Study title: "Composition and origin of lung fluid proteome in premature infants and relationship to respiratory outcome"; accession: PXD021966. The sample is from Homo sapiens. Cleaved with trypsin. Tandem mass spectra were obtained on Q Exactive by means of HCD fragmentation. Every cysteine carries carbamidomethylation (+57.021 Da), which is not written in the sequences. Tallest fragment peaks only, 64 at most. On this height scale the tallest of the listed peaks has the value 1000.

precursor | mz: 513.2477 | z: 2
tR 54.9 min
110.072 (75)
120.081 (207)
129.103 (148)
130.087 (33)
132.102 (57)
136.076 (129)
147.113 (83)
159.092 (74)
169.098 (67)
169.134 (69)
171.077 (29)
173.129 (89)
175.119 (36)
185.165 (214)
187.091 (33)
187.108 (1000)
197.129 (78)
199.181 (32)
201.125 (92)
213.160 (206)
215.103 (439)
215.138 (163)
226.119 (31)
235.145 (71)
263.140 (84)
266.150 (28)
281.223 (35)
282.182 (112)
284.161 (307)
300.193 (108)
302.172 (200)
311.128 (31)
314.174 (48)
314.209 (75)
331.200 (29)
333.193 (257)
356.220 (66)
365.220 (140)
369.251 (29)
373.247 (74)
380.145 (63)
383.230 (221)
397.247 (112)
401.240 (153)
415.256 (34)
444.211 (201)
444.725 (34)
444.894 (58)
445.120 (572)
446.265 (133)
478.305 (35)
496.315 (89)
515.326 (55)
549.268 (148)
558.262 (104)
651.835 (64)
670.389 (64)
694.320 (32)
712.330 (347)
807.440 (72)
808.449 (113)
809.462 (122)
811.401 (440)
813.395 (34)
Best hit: DVVYTDWK - confident, 99%
Mods: none; Error: -5.6 ppm; Intensity explained: 39%; Bond coverage: 5 of 7; Source protein: Alpha-1-acid glycoprotein 1 (ORM1, P02763); Peptide ends: one end was not made by the enzyme
Peak identities:
  147.11 y1 +K
  333.19 y2 +W
  549.27 y4 +TD
  712.33 y5 +Y
  811.40 y6 +V
  215.10 b2 +DV
  314.17 b3 +V
  129.10 y1-H2O
  130.09 y1-NH3
  694.32 y5-H2O
  187.11 a2
  380.15 int. YTD
  136.08 immonium Y
  159.09 immonium W